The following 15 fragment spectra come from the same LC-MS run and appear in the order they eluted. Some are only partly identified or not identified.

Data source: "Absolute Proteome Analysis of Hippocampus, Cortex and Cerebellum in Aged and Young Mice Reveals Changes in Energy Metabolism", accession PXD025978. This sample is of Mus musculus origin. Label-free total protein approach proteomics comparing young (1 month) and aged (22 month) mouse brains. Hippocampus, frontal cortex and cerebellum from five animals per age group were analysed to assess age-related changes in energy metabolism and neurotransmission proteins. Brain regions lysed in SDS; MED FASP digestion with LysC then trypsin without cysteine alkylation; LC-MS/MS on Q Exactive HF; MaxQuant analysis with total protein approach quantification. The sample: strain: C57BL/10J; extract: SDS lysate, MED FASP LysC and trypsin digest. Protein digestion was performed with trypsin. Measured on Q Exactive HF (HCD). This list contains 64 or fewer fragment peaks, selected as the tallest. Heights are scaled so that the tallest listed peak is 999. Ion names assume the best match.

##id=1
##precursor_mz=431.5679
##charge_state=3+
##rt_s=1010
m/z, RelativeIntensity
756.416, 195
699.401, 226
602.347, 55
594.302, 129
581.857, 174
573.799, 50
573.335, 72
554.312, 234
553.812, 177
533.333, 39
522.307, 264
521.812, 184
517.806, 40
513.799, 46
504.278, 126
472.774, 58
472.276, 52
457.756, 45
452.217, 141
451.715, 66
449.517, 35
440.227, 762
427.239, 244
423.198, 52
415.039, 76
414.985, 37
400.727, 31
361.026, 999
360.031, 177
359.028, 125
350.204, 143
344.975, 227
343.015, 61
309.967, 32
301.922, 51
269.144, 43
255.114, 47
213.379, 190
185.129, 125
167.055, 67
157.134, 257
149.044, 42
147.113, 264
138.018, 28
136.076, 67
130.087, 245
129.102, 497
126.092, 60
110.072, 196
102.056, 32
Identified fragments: [(129.102, "y1-H2O"), (130.087, "y1-NH3"), (147.113, "y1"), (269.144, "b5++"), (350.204, "y6++"), (423.198, "b4-NH3"), (427.239, "y8++"), (440.227, "b4"), (573.799, "b11++"), (594.302, "b6"), (602.347, "y5"), (699.401, "y6"), (756.416, "y7")]
Top hit: RPADPGPARPMK - fairly high
Cleavages seen: 5 of 11
Organism: Mus musculus

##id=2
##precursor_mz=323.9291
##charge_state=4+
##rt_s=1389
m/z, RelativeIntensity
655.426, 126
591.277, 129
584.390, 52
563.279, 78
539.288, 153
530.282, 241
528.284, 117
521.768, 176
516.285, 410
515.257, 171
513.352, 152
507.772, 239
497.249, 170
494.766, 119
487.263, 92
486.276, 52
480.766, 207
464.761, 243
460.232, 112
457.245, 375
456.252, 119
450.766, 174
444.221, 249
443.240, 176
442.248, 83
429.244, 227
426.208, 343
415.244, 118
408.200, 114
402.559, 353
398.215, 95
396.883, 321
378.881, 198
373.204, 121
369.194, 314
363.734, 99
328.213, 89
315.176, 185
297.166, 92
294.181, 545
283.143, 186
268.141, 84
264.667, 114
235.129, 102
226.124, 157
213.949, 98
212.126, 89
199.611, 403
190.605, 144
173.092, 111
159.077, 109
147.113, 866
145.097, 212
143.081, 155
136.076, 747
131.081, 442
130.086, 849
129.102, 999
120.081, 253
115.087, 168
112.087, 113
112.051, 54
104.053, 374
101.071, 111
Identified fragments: [(101.071, "Imm-Q"), (104.053, "Imm-M"), (112.087, "Imm-R-NH3"), (129.102, "y1-H2O"), (130.086, "y1-NH3"), (131.081, "a2"), (147.113, "y1"), (159.077, "b2"), (297.166, "b3-H2O"), (315.176, "b3"), (369.194, "y6++"), (378.881, "y9+++"), (402.559, "y10+++"), (415.244, "a4"), (426.208, "b4-NH3"), (443.240, "b4"), (460.232, "int. MRTA")]
Top hit: SARQIMRTAMK - high
Cleavages seen: 6 of 10
Organism: Mus musculus
Probably mixed in: ERGTAYFK (3+, m/z 324.50): y2 294.181, b4 444.221, y3 457.245, b5 515.257, y4 528.284

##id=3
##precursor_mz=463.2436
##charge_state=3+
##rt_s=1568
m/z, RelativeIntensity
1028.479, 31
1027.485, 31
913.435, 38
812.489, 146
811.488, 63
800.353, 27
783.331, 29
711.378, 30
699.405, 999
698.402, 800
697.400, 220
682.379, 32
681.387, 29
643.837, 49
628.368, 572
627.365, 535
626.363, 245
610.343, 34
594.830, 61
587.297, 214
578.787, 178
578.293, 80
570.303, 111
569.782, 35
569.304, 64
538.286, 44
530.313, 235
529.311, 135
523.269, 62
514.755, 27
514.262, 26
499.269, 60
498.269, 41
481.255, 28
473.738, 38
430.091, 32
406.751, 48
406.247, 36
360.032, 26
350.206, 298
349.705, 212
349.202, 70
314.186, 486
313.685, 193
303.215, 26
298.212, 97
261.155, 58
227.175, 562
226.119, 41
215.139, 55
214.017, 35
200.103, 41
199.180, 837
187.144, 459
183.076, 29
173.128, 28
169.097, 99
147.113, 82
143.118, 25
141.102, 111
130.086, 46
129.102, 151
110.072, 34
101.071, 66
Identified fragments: [(101.071, "Imm-Q"), (129.102, "y1-H2O"), (130.086, "y1-NH3"), (147.113, "y1"), (187.144, "a2"), (215.139, "b2"), (261.155, "y2"), (514.262, "y8-H2O++"), (514.755, "y8-NH3++"), (523.269, "y8++"), (578.293, "y9-H2O++"), (578.787, "y9-NH3++"), (587.297, "y9++"), (643.837, "y10++")]
Top hit: TLQQEREELNK - fairly high
Cleavages seen: 5 of 10
Organism: Mus musculus

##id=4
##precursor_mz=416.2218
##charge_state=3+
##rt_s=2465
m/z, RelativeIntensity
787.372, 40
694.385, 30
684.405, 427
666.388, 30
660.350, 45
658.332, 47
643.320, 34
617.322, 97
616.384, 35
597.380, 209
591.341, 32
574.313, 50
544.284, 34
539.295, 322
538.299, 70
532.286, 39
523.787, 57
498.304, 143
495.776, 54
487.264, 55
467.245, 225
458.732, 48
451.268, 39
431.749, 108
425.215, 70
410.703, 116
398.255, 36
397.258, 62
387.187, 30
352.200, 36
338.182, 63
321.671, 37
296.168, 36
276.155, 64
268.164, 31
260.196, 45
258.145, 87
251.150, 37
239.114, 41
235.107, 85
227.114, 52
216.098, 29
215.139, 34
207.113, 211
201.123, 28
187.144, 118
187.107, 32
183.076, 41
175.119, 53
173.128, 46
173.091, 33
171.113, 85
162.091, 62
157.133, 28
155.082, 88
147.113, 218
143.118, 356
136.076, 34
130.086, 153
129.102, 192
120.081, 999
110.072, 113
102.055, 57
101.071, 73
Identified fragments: [(101.071, "Imm-Q"), (102.055, "a1"), (129.102, "y1-H2O"), (130.086, "y1-NH3"), (147.113, "y1"), (173.091, "a2"), (183.076, "b2-H2O"), (258.145, "y2-H2O"), (276.155, "y2"), (387.187, "y3-H2O"), (410.703, "y6++"), (458.732, "y7-NH3++"), (467.245, "y7++"), (523.787, "y8++"), (694.385, "b6-NH3")]
Top hit: EAILRQMEEK - high
Cleavages seen: 5 of 9
Organism: Mus musculus

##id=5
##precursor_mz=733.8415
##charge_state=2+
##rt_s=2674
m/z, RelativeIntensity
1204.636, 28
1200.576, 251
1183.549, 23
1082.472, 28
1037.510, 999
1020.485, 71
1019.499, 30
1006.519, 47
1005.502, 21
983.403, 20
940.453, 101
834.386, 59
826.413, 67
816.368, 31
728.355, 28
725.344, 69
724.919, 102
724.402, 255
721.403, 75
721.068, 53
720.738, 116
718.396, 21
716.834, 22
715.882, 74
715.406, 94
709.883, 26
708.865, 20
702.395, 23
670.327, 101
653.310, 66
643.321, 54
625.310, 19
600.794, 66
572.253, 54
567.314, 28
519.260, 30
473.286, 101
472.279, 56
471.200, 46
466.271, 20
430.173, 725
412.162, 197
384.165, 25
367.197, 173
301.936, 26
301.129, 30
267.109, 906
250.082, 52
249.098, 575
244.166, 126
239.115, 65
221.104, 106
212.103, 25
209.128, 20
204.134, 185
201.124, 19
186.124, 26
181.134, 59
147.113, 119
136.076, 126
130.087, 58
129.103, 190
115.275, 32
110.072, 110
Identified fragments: [(110.072, "Imm-H"), (129.103, "y1-H2O"), (130.087, "y1-NH3"), (136.076, "Imm-Y"), (147.113, "y1"), (186.124, "y2-H2O"), (201.124, "int. TV"), (204.134, "y2"), (212.103, "int. PN"), (239.115, "a2"), (249.098, "b2-H2O"), (267.109, "b2"), (301.129, "int. HY"), (367.197, "y3"), (412.162, "b3-H2O"), (430.173, "b3"), (466.271, "y4"), (471.200, "int. PNGVC"), (519.260, "y10++"), (567.314, "y5"), (572.253, "int. PNGVCT"), (600.794, "y11++"), (670.327, "y6"), (826.413, "y8"), (940.453, "y9"), (983.403, "b9-H2O"), (1019.499, "y10-H2O"), (1020.485, "y10-NH3"), (1037.510, "y10"), (1082.472, "b10-H2O"), (1183.549, "y11-NH3"), (1200.576, "y11")]
Top hit: EHYPNGVCTVYGK - high
Cleavages seen: 10 of 12
Organism: Mus musculus

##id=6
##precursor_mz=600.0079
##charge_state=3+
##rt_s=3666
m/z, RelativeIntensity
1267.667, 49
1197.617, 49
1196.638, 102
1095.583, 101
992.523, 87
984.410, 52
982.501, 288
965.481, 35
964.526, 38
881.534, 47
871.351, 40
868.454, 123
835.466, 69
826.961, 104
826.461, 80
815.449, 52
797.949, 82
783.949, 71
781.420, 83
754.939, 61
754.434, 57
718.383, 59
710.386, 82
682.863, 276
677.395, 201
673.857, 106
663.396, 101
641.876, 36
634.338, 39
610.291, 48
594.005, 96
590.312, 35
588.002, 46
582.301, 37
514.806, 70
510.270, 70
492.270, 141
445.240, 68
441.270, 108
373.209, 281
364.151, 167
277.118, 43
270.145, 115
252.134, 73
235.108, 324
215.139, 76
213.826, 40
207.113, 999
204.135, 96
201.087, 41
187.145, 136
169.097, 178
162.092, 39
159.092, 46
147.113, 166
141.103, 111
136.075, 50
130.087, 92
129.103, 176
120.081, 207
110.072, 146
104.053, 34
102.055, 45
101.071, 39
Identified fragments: [(101.071, "a2"), (104.053, "Imm-M"), (129.103, "y1-H2O"), (130.087, "y1-NH3"), (147.113, "y1"), (204.135, "y2"), (445.240, "y5"), (594.005, "p-H2O+++"), (641.876, "b13++"), (677.395, "b14++"), (754.434, "b16++"), (754.939, "y15-NH3++"), (797.949, "b17++"), (826.461, "b18++"), (826.961, "y17-NH3++")]
Top hit: GASGRLLRAVIMGAPGSGK - fairly high
Cleavages seen: 5 of 18
Organism: Mus musculus
Probably mixed in: SFEAPATINSASLHPEK (3+, m/z 600.31): b2 235.108, b3 364.151, y3 373.209, y4 510.270, y6 710.386, y7 781.420, y8 868.454, y9 982.501, y10 1095.583, y12 1267.667

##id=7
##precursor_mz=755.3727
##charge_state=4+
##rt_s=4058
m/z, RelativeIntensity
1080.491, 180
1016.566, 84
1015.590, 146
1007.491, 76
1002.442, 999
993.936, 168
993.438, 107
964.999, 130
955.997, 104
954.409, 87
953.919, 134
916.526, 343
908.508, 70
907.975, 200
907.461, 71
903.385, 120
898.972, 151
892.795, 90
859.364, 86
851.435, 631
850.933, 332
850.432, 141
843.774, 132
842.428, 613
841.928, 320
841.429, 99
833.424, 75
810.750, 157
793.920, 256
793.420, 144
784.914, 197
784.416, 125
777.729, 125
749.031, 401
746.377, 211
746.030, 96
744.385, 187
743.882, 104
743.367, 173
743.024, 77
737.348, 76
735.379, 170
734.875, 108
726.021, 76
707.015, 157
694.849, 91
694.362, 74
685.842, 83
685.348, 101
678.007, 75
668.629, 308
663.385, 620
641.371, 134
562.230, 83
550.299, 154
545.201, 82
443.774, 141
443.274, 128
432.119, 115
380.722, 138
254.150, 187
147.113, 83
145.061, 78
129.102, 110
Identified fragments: [(129.102, "y1-H2O"), (147.113, "y1"), (254.150, "int. PVG"), (380.722, "b7++"), (550.299, "b5"), (663.385, "b6"), (668.629, "y18+++"), (859.364, "y8"), (898.972, "b17-H2O++"), (903.385, "y16++"), (907.975, "b17++"), (916.526, "b9"), (953.919, "y17++"), (993.438, "y18-H2O++"), (993.936, "y18-NH3++"), (1002.442, "y18++"), (1015.590, "b10"), (1080.491, "y20++")]
Top hit: HLEGLLPVGVPTTDTQRTEDTQHCGEGK - fairly high
Cleavages seen: 11 of 27
Organism: Mus musculus

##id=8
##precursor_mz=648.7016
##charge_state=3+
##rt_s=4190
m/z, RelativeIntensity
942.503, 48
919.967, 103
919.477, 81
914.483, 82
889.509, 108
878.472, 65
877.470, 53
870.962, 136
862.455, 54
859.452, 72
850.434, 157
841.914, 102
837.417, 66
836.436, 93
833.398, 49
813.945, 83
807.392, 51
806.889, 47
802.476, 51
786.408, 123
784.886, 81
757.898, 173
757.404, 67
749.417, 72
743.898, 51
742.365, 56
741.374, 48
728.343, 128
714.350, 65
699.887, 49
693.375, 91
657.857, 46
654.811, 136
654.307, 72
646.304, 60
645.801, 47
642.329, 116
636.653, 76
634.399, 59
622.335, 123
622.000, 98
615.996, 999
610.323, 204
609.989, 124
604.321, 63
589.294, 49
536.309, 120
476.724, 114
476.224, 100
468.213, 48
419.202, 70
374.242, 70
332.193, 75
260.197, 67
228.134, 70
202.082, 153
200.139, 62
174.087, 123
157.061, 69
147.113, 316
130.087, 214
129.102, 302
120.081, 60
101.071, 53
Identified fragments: [(101.071, "a1"), (129.102, "y1-H2O"), (130.087, "y1-NH3"), (147.113, "y1"), (200.139, "y3-NH3++"), (260.197, "y2"), (802.476, "y7"), (889.509, "y8"), (942.503, "b9")]
Top hit: QPRTSLSTALSSGLERLK - fairly high
Cleavages seen: 5 of 17
Organism: Mus musculus

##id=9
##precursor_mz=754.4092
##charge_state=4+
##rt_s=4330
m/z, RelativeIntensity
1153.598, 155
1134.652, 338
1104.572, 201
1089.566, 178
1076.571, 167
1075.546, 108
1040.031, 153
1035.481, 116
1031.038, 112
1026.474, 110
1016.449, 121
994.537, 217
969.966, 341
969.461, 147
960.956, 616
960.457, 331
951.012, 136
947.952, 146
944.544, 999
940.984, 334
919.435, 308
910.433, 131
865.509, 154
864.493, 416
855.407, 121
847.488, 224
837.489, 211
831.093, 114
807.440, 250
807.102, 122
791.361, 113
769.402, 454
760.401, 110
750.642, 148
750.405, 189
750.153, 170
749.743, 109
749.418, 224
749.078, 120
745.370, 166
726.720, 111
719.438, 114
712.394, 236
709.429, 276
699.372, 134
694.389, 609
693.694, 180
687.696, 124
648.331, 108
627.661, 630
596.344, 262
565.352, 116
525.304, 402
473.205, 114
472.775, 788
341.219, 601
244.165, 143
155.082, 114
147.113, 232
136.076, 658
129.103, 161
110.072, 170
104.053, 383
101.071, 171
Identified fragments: [(101.071, "Imm-Q"), (110.072, "Imm-H"), (129.103, "y1-H2O"), (136.076, "Imm-Y"), (147.113, "y1"), (244.165, "y2"), (341.219, "y3"), (525.304, "y5"), (565.352, "b5"), (596.344, "y6"), (627.661, "b17+++"), (693.694, "b19+++"), (694.389, "b6"), (709.429, "y7"), (726.720, "b20+++"), (750.153, "p-NH3++++"), (750.405, "p-NH3++++ iso1"), (769.402, "b21+++"), (807.102, "b22+++"), (807.440, "b22+++ iso1"), (837.489, "y8"), (864.493, "b8"), (940.984, "b17++"), (951.012, "y18++"), (994.537, "y19++"), (1031.038, "b19-H2O++"), (1040.031, "b19++"), (1089.566, "b20++"), (1104.572, "y21++"), (1134.652, "y11"), (1153.598, "b21++")]
Top hit: RPTPLEIGYSSSHLRADPTVQLAPSPPK - high
Cleavages seen: 15 of 27
Organism: Mus musculus

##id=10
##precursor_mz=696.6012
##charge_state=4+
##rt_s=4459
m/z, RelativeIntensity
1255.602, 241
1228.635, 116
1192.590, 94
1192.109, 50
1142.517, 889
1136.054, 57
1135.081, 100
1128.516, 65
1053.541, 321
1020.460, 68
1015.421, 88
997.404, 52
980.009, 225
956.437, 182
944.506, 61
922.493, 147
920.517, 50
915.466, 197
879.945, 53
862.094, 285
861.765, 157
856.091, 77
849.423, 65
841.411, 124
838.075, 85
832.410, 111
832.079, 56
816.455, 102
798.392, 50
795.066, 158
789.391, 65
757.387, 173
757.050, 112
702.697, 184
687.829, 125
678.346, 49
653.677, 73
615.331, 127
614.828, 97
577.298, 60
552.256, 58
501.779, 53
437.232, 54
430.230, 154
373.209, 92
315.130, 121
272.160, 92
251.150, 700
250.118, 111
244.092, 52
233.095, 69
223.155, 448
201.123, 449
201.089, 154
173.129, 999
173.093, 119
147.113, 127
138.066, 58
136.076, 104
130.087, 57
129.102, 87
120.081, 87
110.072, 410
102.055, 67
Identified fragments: [(102.055, "Imm-E"), (110.072, "Imm-H"), (120.081, "Imm-F"), (129.102, "y1-H2O"), (130.087, "y1-NH3"), (136.076, "Imm-Y"), (147.113, "y1"), (173.093, "y3-NH3++"), (173.129, "a2"), (201.089, "int. AE"), (201.123, "b2"), (244.092, "int. EN"), (272.160, "b3"), (315.130, "int. AEN"), (501.779, "y8++"), (614.828, "y10++"), (615.331, "y16+++"), (653.677, "y17+++"), (702.697, "y18+++"), (757.050, "y19+++"), (757.387, "y19+++ iso1"), (795.066, "y20+++"), (838.075, "y21+++"), (861.765, "y22+++"), (862.094, "y22+++ iso1"), (922.493, "y16++"), (956.437, "b17-NH3++"), (980.009, "y17++"), (1053.541, "y18++"), (1135.081, "y19++"), (1192.109, "y20++"), (1228.635, "y10")]
Top hit: SLAENYFDSTGRLTPEFSHRLTNK - fairly high
Cleavages seen: 10 of 23
Organism: Mus musculus
Probably mixed in: HLWDYTFGPEK (2+, m/z 696.83): b2 251.150, y3 373.209, y4 430.230, b3 437.232, b4 552.256, y5 577.298, y6 678.346, y7 841.411, b8 1020.460, y9 1142.517, y10 1255.602

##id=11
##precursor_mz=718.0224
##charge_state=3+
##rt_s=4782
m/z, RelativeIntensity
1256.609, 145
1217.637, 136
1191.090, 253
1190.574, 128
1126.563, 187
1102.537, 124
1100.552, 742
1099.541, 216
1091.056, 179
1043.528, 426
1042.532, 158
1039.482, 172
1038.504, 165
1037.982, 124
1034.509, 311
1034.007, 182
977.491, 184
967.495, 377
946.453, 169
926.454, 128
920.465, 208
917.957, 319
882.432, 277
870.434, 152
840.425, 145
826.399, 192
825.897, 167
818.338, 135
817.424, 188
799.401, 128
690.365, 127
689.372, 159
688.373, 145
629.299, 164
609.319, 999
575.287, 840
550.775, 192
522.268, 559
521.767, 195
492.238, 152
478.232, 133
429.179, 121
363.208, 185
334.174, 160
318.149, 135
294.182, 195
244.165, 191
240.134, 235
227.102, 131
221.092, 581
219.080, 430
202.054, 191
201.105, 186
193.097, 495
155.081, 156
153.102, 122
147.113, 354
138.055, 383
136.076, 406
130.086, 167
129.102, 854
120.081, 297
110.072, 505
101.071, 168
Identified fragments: [(101.071, "Imm-Q"), (110.072, "Imm-H"), (120.081, "Imm-F"), (129.102, "y1-H2O"), (130.086, "y1-NH3"), (136.076, "Imm-Y"), (147.113, "y1"), (155.081, "b2-CH4SO"), (219.080, "b2"), (318.149, "b3"), (825.897, "y14++"), (826.399, "y14++ iso1"), (882.432, "y15++"), (917.957, "y16++"), (967.495, "y17++"), (1039.482, "y9")]
Top hit: AM(+15.99)VALIDVFHQYSGREGDK - fairly high
Cleavages seen: 6 of 18
Organism: Mus musculus
Probably mixed in: GYLGPEQLPDCLK (2+, m/z 716.86): b2 221.092, b3 334.174, y3 363.208, y4 478.232, y5 575.287, y6 688.373, y9 1042.532, y10 1099.541

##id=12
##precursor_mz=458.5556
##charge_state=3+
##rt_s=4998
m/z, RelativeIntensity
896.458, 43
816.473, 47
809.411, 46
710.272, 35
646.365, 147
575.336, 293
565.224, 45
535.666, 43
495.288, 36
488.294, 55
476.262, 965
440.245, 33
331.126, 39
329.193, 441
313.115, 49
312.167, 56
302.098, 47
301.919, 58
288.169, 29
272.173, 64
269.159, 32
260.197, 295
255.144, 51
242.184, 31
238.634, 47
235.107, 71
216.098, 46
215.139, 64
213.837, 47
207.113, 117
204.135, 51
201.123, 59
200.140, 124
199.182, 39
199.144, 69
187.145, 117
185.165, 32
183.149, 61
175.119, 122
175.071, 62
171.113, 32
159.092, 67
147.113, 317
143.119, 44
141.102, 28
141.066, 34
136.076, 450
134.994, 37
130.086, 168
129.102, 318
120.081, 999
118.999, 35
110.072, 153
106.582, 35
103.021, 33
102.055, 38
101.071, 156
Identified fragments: [(101.071, "Imm-Q"), (120.081, "Imm-F"), (136.076, "Imm-Y"), (143.119, "int. AV-CO"), (171.113, "int. AV"), (175.071, "a2"), (175.119, "y1"), (207.113, "int. FS-CO"), (216.098, "int. SQ"), (235.107, "int. FS"), (238.634, "y4++"), (255.144, "y2-NH3"), (272.173, "y2"), (288.169, "y5++"), (312.167, "y3-NH3"), (313.115, "b3-H2O"), (329.193, "y3"), (331.126, "b3"), (476.262, "y4"), (565.224, "b5"), (575.336, "y5"), (646.365, "y6"), (710.272, "b6-H2O"), (896.458, "y8")]
Top hit: DSQFSYAVFGPR - high
Cleavages seen: 9 of 11
Organism: Mus musculus

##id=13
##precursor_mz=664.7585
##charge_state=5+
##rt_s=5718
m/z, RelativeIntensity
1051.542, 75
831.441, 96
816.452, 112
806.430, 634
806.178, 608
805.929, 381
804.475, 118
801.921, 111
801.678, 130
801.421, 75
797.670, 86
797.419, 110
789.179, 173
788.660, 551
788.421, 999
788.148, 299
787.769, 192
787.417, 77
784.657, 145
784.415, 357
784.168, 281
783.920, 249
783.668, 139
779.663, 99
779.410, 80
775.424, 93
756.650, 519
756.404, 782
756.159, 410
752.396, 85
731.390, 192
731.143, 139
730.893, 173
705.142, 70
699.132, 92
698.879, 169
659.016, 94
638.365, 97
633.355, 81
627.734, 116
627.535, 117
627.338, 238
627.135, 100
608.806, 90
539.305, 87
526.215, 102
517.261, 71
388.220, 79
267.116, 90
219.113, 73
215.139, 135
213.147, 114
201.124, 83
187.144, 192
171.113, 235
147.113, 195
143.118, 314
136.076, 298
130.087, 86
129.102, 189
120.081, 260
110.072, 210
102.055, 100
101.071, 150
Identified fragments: [(101.071, "Imm-Q"), (102.055, "Imm-E"), (110.072, "Imm-H"), (120.081, "Imm-F"), (143.118, "a2"), (171.113, "b2"), (388.220, "y6++"), (517.261, "y9-NH3++"), (539.305, "y4"), (638.365, "y5"), (775.424, "y6"), (779.410, "y14-H2O++"), (788.421, "y14++")]
Top hit: VAQTEFDRQAEVTRLLLEGISSTHVNHLR - low

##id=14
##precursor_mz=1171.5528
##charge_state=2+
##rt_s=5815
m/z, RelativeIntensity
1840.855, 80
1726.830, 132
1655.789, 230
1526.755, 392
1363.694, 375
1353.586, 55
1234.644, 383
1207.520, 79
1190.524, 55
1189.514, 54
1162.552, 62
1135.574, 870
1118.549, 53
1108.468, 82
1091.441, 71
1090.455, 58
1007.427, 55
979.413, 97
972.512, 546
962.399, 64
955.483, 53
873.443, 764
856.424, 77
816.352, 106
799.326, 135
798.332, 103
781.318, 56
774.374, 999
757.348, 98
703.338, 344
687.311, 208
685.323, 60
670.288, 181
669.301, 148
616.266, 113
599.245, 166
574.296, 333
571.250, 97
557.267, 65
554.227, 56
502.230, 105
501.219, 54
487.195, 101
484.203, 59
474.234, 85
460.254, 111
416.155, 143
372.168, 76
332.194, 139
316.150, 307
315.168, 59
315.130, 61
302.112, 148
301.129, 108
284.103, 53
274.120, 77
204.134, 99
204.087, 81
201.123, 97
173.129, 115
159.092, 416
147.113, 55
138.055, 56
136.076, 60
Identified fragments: [(136.076, "Imm-Y"), (147.113, "y1"), (159.092, "Imm-W"), (173.129, "a2"), (201.123, "b2"), (204.134, "y2"), (274.120, "int. DW-CO"), (301.129, "int. WN"), (302.112, "int. DW"), (315.130, "int. NAE"), (315.168, "y3-NH3"), (316.150, "b3"), (332.194, "y3"), (372.168, "int. WNA"), (416.155, "int. DWN"), (460.254, "y4"), (474.234, "a4"), (487.195, "int. DWNA"), (502.230, "b4"), (557.267, "y5-NH3"), (574.296, "y5"), (599.245, "b5-NH3"), (616.266, "b5"), (669.301, "b6-H2O"), (670.288, "b6-NH3"), (685.323, "y6-H2O"), (687.311, "b6"), (703.338, "y6"), (757.348, "y7-NH3"), (774.374, "y7"), (799.326, "b7-NH3"), (816.352, "b7"), (856.424, "y8-NH3"), (873.443, "y8"), (955.483, "y9-NH3"), (962.399, "b8-NH3"), (972.512, "y9"), (979.413, "b8"), (1090.455, "b9-H2O"), (1091.441, "b9-NH3"), (1108.468, "b9"), (1118.549, "y10-NH3"), (1135.574, "y10"), (1162.552, "p-H2O++"), (1189.514, "b10-H2O"), (1190.524, "b10-H2O iso1"), (1207.520, "b10"), (1234.644, "y11"), (1363.694, "y12"), (1526.755, "y13"), (1655.789, "y14"), (1726.830, "y15"), (1840.855, "y16")]
Top hit: SLDWNAEYEVYVVAENQQGK - high
Cleavages seen: 18 of 19
Organism: Mus musculus

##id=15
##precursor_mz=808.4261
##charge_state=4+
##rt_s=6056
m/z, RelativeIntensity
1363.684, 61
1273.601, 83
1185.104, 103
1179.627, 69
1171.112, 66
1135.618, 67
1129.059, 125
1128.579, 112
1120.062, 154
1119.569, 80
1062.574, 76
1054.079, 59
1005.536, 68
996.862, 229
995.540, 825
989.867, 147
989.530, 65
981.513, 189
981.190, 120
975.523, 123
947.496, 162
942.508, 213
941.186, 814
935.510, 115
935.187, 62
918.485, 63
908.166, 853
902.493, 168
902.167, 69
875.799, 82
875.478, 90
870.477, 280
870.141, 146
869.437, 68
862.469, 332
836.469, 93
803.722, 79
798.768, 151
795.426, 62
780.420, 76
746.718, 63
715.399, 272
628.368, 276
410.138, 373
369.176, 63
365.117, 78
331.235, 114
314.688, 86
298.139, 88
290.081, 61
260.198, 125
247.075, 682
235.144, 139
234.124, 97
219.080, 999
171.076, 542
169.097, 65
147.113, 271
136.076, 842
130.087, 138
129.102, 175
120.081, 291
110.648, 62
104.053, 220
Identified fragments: [(104.053, "Imm-M"), (120.081, "Imm-F"), (129.102, "y1-H2O"), (130.087, "y1-NH3"), (136.076, "Imm-Y"), (147.113, "y1"), (169.097, "int. PA"), (219.080, "a2"), (247.075, "b2"), (260.198, "y2"), (298.139, "int. PAE"), (314.688, "y6++"), (331.235, "y3"), (369.176, "int. PAEA"), (410.138, "b3"), (628.368, "y6"), (715.399, "y7"), (798.768, "y22+++"), (836.469, "y23+++"), (862.469, "y8"), (870.141, "y24+++"), (870.477, "y24+++ iso1"), (908.166, "y25+++"), (941.186, "y26+++"), (995.540, "y27+++"), (1119.569, "b20-H2O++"), (1120.062, "b20-NH3++"), (1185.104, "b21++")]
Top hit: DMYVNTIGHREAERALQLGTLFSPAEALK - fairly high
Cleavages seen: 12 of 28
Organism: Mus musculus